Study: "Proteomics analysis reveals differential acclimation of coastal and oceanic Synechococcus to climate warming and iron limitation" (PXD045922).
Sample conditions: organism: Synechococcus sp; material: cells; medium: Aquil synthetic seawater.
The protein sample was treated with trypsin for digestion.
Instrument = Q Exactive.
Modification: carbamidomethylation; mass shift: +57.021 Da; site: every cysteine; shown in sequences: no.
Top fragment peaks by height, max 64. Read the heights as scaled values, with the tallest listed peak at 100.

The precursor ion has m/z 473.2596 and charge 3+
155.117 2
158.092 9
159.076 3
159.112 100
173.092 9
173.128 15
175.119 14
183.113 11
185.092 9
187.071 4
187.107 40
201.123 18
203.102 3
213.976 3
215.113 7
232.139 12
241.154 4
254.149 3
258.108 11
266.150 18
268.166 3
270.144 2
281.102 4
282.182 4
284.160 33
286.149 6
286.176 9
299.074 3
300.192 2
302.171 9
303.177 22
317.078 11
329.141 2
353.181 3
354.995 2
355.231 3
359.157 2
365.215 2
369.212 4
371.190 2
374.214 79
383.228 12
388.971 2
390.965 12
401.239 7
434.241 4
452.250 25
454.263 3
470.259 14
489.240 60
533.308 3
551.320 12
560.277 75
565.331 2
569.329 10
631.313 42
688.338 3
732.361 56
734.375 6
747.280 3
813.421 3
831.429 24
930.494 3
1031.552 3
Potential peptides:
1) SVVTTVVTAADAAGR | secure, 99%
Modifications: none; Molecular formula: C59H104N18O22; Bonds covered: 13 of 14; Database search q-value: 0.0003; Stretches of unproven order: S1-V2
Annotation:
155.117 2 (none)
158.092 9 (y1-NH3)
159.076 3 (int AD-CO)
159.112 100 (a2)
173.092 9 (int TA)
173.128 15 (int VT-CO)
175.119 14 (y1)
183.113 11 (int VT-H2O)
185.092 9 (int TT-H2O)
187.071 4 (int AD)
187.107 40 (b2)
201.123 18 (int VT)
203.102 3 (int TT)
213.976 3 (none)
215.113 7 (y2-NH3)
232.139 12 (y2)
241.154 4 (none)
254.149 3 (none)
258.108 11 (int AAD)
266.150 18 (none)
268.166 3 (b3-H2O)
270.144 2 (none)
281.102 4 (none)
282.182 4 (int VVT-H2O)
284.160 33 (int VTT-H2O)
286.149 6 (y3-NH3)
286.176 9 (b3)
299.074 3 (none)
300.192 2 (int VVT)
302.171 9 (int VTT)
303.177 22 (y3)
317.078 11 (none)
329.141 2 (none)
353.181 3 (none)
354.995 2 (none)
355.231 3 (none)
359.157 2 (int TAAD)
365.215 2 (none)
369.212 4 (b4-H2O)
371.190 2 (none)
374.214 79 (y4)
383.228 12 (none)
388.971 2 (none)
390.965 12 (none)
401.239 7 (int VVTT)
434.241 4 (none)
452.250 25 (none)
454.263 3 (none)
470.259 14 (b5-H2O)
489.240 60 (y5)
533.308 3 (none)
551.320 12 (none)
560.277 75 (y6)
565.331 2 (none)
569.329 10 (b6-H2O)
631.313 42 (y7)
688.338 3 (none)
732.361 56 (y8)
734.375 6 (none)
747.280 3 (none)
813.421 3 (y9-H2O)
831.429 24 (y9)
930.494 3 (y10)
1031.552 3 (y11)